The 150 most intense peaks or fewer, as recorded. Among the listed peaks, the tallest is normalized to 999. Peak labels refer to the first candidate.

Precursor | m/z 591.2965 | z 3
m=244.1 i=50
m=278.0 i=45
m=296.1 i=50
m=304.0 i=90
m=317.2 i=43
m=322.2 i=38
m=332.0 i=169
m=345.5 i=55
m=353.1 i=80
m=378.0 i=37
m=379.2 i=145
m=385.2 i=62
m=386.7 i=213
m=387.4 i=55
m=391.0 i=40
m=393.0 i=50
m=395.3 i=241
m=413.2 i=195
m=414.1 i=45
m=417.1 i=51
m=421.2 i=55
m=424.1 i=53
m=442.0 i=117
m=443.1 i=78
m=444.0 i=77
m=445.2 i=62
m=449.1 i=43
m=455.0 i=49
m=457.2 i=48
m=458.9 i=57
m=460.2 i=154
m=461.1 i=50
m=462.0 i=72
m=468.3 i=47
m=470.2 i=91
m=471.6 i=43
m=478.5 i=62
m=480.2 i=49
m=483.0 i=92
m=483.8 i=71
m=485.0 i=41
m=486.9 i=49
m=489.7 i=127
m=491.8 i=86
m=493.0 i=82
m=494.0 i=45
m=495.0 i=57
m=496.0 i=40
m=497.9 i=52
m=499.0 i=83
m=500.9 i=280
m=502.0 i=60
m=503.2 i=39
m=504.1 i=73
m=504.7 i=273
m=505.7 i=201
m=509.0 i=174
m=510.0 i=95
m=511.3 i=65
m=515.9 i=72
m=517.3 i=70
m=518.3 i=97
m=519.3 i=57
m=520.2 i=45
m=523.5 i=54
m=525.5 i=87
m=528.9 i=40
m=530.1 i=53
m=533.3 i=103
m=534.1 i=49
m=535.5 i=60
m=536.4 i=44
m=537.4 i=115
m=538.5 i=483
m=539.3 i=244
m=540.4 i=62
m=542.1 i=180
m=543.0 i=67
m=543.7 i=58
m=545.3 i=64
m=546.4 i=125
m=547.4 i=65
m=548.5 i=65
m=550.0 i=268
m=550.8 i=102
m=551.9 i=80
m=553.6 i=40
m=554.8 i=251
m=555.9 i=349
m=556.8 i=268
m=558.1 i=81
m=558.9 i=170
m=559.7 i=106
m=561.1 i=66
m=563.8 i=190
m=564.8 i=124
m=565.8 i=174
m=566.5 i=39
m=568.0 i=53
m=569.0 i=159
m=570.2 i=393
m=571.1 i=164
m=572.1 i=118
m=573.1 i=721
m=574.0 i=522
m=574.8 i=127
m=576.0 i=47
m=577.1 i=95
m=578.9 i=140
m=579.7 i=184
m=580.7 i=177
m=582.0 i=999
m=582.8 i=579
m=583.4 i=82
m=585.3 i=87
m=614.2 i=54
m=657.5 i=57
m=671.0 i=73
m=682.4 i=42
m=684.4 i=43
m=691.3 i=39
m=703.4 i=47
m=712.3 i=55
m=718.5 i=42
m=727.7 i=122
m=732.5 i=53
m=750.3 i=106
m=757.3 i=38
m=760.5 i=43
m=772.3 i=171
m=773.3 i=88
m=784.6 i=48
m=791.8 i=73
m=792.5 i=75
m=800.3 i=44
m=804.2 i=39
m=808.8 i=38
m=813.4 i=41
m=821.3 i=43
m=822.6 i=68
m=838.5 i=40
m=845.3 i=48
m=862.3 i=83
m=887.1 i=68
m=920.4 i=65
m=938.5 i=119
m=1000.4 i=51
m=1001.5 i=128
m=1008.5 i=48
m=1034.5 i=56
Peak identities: 460.2 = y4; 772.3 = y7; 727.7 = y13++; 500.9 = b9++; 570.2 = b5-H2O or y5-H2O; 461.1 = y4 isotope; 773.3 = y7 isotope
Candidate: M(+15.99)GNIRPVTDPSQGEVR
Posterior probability: 0.90
Other contenders: n/a
Modified residues: oxidation on M1
Formula: C72H122N24O26S
Error: -0.3 ppm
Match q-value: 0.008
Residues whose order the peaks leave open: M1-N3, I4-D9, P10-Q12, G13-R16

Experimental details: Enzyme used for proteolysis: trypsin. The fragmentation method was CID. Fragment masses are of low resolution, good to about 0.5 m/z.